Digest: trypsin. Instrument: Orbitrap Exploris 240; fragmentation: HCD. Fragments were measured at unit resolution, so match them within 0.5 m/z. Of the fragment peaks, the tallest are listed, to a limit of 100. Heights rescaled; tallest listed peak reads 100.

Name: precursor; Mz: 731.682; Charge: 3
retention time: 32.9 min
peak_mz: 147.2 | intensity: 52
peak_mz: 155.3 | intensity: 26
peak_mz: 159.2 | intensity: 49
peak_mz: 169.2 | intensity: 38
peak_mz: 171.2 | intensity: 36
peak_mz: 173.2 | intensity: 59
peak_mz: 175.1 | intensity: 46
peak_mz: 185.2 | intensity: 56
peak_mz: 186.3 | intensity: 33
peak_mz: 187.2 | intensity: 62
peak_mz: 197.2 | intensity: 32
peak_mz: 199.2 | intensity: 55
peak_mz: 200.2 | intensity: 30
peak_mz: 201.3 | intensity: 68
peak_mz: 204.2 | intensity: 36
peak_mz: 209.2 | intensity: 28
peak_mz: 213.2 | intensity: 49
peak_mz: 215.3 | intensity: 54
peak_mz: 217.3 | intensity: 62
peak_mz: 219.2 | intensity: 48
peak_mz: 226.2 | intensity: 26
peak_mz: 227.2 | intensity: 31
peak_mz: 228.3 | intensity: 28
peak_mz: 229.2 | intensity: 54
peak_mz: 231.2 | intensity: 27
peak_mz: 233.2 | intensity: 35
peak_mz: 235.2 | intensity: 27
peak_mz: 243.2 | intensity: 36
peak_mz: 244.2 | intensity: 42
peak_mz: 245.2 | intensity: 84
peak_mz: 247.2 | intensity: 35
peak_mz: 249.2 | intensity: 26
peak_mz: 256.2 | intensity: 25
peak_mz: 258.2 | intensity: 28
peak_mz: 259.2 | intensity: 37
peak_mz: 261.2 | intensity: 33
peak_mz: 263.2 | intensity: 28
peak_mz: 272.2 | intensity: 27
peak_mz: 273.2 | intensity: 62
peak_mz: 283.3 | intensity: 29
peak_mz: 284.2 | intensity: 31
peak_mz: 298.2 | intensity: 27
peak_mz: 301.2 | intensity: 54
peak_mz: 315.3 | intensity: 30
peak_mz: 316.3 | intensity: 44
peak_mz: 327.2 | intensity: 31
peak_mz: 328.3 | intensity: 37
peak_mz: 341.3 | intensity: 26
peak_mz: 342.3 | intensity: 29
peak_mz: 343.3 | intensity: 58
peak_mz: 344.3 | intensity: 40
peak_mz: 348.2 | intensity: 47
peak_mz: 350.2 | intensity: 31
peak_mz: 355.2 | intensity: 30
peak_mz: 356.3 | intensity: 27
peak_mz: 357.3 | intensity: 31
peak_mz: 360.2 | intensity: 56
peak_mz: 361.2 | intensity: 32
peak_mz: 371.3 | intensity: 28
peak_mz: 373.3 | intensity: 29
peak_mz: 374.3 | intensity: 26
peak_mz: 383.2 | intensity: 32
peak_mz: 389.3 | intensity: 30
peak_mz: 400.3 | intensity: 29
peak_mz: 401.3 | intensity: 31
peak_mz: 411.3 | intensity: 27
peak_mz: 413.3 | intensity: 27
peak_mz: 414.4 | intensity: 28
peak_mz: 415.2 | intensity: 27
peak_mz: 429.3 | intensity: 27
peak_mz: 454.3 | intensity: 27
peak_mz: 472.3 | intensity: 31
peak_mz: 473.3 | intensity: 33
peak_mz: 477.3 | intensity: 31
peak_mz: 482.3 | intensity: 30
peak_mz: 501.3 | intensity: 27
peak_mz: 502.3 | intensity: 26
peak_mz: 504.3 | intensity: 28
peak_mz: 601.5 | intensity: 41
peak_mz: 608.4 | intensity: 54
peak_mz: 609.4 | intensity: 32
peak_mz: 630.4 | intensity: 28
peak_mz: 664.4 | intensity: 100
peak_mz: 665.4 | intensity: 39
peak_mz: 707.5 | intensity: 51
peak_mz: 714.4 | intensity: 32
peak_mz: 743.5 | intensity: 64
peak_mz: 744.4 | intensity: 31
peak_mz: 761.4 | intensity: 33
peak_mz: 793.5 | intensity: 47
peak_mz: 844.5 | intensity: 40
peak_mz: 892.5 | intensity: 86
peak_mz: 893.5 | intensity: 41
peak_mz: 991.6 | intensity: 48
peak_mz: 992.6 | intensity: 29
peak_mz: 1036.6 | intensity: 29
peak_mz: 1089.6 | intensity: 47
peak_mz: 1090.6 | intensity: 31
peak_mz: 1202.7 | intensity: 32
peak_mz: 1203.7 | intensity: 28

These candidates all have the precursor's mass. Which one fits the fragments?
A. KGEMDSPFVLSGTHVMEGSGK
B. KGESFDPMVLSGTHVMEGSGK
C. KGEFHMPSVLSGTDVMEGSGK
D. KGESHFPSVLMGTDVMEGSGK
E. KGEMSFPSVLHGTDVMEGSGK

Choice B, KGESFDPMVLSGTHVMEGSGK.

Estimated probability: 99%
Fragment matches: 147.2: y1, 204.2: y2, 348.2: y4, 477.3: y5, 608.4: y6, 707.5: y7, 844.5: y8, 1089.6: y11, 1202.7: y12, 315.3: b3, 664.4: b6, 761.4: b7, 892.5: b8, 991.6: b9, 793.5: b15++, 298.2: b3-NH3, 665.4: b6 isotope, 893.5: b8 isotope, 992.6: b9 isotope, 1090.6: y11 isotope, 1203.7: y12 isotope